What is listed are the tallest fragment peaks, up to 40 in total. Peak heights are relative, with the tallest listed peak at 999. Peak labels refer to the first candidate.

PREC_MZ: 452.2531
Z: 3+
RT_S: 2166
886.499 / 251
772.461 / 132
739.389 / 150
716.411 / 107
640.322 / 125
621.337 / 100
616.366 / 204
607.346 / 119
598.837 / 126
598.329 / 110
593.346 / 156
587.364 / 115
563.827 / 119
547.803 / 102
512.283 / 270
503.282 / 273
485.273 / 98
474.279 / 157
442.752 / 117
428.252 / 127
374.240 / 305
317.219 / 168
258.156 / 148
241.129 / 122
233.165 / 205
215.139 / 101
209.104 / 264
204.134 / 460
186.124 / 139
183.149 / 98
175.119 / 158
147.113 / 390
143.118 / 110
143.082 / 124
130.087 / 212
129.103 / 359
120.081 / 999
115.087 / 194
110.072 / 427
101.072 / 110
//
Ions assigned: 110.072 is imm. H, 120.081 is imm. F, 129.103 is y1-H2O, 130.087 is y1-NH3, 147.113 is y1, 186.124 is y2-H2O, 204.134 is y2, 209.104 is internal AH, 233.165 is a2, 317.219 is y3, 374.240 is y4, 485.273 is y5-H2O, 503.282 is y5, 512.283 is y10²⁺, 547.803 is y11²⁺, 616.366 is y6, 621.337 is y12²⁺, 640.322 is b6, 739.389 is b7, 772.461 is y8, 886.499 is y9
Proposed peptides:
#1 IFAHNGVIEGLGK [99%]
Modifications: none | Molecular formula: C62H99N17O17 | Calculated monoisotopic mass: 1353.7405 Da | Error: -2.2 ppm

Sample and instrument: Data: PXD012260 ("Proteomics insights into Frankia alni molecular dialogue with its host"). Taxon: Frankia alni ACN14a. Proteins briefly run into SDS-PAGE, excised as a single band, trypsin-digested; peptides analysed by nanoLC-MS/MS on a Q Exactive HF. Digestion: trypsin.